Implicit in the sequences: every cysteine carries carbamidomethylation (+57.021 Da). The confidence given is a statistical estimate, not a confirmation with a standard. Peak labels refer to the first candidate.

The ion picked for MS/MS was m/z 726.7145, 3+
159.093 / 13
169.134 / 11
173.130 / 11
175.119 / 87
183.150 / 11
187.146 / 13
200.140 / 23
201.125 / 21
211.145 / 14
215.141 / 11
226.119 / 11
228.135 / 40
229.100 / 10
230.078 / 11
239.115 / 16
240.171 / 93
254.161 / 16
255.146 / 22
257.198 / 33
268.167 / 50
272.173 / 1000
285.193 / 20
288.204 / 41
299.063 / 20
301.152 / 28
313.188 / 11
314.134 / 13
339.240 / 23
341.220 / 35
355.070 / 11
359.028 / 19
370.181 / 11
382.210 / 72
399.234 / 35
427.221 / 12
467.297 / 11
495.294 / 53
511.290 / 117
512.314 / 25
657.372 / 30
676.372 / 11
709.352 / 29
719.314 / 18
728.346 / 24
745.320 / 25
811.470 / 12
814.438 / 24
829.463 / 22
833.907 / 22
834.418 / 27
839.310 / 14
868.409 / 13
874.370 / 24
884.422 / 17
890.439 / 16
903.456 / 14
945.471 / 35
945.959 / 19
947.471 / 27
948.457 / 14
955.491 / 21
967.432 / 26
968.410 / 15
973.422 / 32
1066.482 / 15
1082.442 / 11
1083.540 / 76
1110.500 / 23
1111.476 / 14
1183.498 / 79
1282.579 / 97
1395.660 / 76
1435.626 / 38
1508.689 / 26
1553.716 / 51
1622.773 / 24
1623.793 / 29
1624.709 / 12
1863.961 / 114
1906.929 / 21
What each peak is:
175.12,y1
272.17,y2
745.32,y6
874.37,y7
973.42,y8
1110.50,y9
1553.72,y13
833.91,y14++
890.44,y15++
947.47,y16++
285.19,b2
399.23,b3
512.31,b4
1906.93,b16
254.16,y2-H2O
255.15,y2-NH3
719.31,y12-NH3++
268.17,b2-NH3
382.21,b3-NH3
495.29,b4-NH3
945.47,b16-NH3++
257.20,a2
200.14,int LN-CO
228.14,int LN
159.09,imm W
ID: K[Carbamyl]LNLLVTDKHVEGWDDPR
Confidence in the match: high, 85%
Modifications: carbamylation on K1; Molecular formula: C96H152N28O30; Theoretical neutral mass: 2177.1229 Da; Error: -0.6 ppm; Share of listed intensity explained: 54%; Bonds covered: 10 of 17; Residues whose order the peaks leave open: K1-L2, V6-K9, G13-D16

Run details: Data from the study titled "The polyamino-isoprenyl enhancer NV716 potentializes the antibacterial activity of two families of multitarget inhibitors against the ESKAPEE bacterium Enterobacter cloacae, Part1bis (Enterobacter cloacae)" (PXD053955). Sample: Enterobacter cloacae. Sample conditions: strain: ATCC 23355; material: cell lysate; extract: streptavidin enrichment of click-labelled proteins. Proteins were digested with trypsin. The instrument used was Q Exactive Plus. Multiply charged fragments may be listed at their singly charged m/z, since the data were charge-deconvoluted.